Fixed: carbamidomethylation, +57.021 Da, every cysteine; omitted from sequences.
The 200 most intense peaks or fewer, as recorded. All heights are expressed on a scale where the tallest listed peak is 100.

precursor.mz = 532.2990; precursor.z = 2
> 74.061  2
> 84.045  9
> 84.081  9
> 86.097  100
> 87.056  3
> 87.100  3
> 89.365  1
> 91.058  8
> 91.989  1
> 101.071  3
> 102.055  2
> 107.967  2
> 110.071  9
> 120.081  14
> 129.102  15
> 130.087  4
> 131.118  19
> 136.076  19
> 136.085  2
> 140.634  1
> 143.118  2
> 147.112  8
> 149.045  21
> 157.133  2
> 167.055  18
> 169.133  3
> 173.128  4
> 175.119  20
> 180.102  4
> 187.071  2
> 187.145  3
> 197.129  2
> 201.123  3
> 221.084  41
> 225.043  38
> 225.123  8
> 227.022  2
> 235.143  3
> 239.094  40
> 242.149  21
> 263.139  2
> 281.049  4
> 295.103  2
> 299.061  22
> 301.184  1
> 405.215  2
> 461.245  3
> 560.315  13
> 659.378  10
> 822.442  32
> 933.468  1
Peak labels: 175.119 y1 | 461.245 y4 | 560.315 y5 | 659.378 y6 | 822.442 y7 | 242.149 b2 | 405.215 b3 | 933.468 y8-17 | 225.123 b2-17 | 235.143 YV-28 internal | 263.139 YV internal | 84.045 immonium Q-17 | 86.097 immonium L/I | 101.071 immonium Q | 136.076 immonium Y | 87.100 immonium L/I M+1
Peptide call: IQYVVSQAR - almost certain
Chemical formula: C47H78N14O14; Monoisotopic mass: 1062.5822 Da; Precursor mass error: +1.2 ppm; Matched intensity: 44%; Protein match: DNA-directed RNA polymerase subunit alpha (rpoA, A0A521G4U6); Measured neutral mass: 1062.583 Da; Stretches of unproven order: I1-Q2, S6-A8

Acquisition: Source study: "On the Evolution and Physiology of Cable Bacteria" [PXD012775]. Sample organism: Candidatus Electronema. Experimental condition: material: freshwater sediment enrichment lysate. Protease used: trypsin. Measured on Q Exactive. Peaks come from MaxQuant's processed lists, in which most multiply charged fragments are given as 1+.